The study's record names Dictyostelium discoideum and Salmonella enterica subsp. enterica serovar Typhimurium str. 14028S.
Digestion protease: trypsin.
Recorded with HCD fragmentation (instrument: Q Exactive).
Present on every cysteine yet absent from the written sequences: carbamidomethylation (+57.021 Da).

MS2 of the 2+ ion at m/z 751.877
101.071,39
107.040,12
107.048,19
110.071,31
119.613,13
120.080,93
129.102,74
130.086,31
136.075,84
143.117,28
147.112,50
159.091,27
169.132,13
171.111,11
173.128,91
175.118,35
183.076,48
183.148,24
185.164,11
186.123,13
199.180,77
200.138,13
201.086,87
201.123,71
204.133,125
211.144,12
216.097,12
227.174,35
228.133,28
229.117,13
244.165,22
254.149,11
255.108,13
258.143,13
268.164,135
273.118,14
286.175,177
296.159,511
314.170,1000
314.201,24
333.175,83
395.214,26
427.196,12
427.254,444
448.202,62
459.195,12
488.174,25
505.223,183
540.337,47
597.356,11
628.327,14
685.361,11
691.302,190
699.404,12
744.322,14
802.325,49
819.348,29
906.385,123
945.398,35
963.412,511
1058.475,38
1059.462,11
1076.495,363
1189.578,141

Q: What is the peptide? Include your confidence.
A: (+42.01)-ASIIIGSQWGDEGK
Estimated confidence: 0.99
Alternatives: none close

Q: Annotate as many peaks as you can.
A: {"101.071": "imm Q", "129.102": "y(1)-H2O", "130.086": "y(1)-NH3", "143.117": "int. IG-CO", "147.112": "y(1)", "159.091": "imm W", "171.111": "int. IG", "173.128": "int. SI-CO", "183.076": "b(2)-H2O", "186.123": "y(2)-H2O", "199.180": "int. II-CO", "201.086": "b(2)", "201.123": "int. SI", "204.133": "y(2)", "216.097": "int. SQ", "227.174": "int. II", "255.108": "int. GSQ-H2O", "258.143": "int. IGS", "273.118": "int. GSQ", "286.175": "a(3)", "296.159": "b(3)-H2O", "314.170": "b(3)", "333.175": "y(3)", "427.254": "b(4)", "448.202": "y(4)", "459.195": "int. GSQW", "488.174": "int. WGDE", "505.223": "y(5)", "540.337": "b(5)", "597.356": "b(6)", "691.302": "y(6)", "802.325": "y(7)-NH3", "906.385": "y(8)", "945.398": "y(9)-H2O", "963.412": "y(9)", "1058.475": "y(10)-H2O", "1059.462": "y(10)-NH3", "1076.495": "y(10)", "1189.578": "y(11)"}